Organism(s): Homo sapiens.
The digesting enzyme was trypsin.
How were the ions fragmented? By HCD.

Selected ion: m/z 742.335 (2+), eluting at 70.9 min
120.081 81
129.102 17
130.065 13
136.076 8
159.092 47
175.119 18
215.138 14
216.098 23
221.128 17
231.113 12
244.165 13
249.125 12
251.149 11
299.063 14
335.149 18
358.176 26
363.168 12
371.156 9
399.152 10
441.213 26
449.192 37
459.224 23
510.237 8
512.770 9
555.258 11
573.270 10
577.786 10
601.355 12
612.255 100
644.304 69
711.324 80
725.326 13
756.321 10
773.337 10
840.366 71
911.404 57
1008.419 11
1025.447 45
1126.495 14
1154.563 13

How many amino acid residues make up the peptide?
The peptide has 12 residues.

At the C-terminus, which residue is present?
R, arginine.

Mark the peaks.
y1 +R 175.119 | y2 +C[+57.0215] 335.149 | y3 +N 449.192 | y4 +Y 612.255 | y5 +V 711.324 | y6 +E 840.366 | y7 +A 911.404 | y8 +N 1025.447 | y9 +T 1126.495 | b3 +[-17.0265]-QVF 358.176 | b4 +T 459.224 | b5 +N 573.270 | b6 +A 644.304 | y8-NH3 1008.419 | b4-H2O 441.213 | b5-H2O 555.258 | b7-NH3 756.321 | int(TN) 216.098 | int(FT-CO) 221.128 | int(FT-H2O) 231.113 | int(FT) 249.125 | int(FTN) 363.168 | immonium F 120.081 | immonium Y 136.076

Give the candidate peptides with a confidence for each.
1) [-17.0265]-QVFTNAEVYNC[+57.0215]R (secure)

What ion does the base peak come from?
At m/z 612.255: y4, corresponding to the last 4 residues (YNCR), charge 1+.